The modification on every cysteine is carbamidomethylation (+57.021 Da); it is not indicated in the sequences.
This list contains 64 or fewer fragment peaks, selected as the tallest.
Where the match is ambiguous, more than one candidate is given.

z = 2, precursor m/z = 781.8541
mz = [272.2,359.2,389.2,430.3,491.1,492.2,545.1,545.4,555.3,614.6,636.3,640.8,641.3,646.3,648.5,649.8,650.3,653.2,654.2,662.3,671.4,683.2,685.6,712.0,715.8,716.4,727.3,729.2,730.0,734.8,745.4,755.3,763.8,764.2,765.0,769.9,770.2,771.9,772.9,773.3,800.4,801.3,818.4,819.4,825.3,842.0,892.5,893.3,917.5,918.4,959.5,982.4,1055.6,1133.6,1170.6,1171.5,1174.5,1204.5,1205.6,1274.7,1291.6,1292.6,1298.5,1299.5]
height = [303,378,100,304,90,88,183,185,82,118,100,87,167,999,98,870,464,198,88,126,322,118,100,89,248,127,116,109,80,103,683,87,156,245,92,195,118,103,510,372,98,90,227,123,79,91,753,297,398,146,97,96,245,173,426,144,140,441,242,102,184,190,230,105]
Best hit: TYQDYFVTDASPR
Match confidence: 99%
Molecular formula: C70H99N17O24 | Bond coverage: 10 of 12 | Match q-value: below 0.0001 | Species: Prymnesium parvum
Identified fragments: y6 = 646.3 | y11++ = 649.8 | y8 = 892.5 | y7 = 745.4 | precursor-H2O++ = 772.9 | b10 = 1204.5 | y10 = 1170.6 | b7 = 917.5 | y3 = 359.2 | b5 = 671.4 | y4 = 430.3 | y2 = 272.2 | y8 M+1 = 893.3 | y9 = 1055.6 | b10 M+1 = 1205.6 | y11 = 1298.5 | b6 = 818.4 | b5-H2O = 653.2 | y5 = 545.4 | b11 = 1291.6 | b9 = 1133.6 | b7 M+1 = 918.4 | y10 M+1 = 1171.5 | b6 M+1 = 819.4 | y11 M+1 = 1299.5 | b6-H2O = 800.4 | b5-H2O M+1 = 654.2

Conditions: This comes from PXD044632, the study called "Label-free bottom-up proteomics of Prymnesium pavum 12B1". Origin (species): Prymnesium parvum. Proteins were subjected to digestion with trypsin. Recorded with CID fragmentation (instrument: Orbitrap Fusion). Fragments were measured at unit resolution, so match them within 0.5 m/z.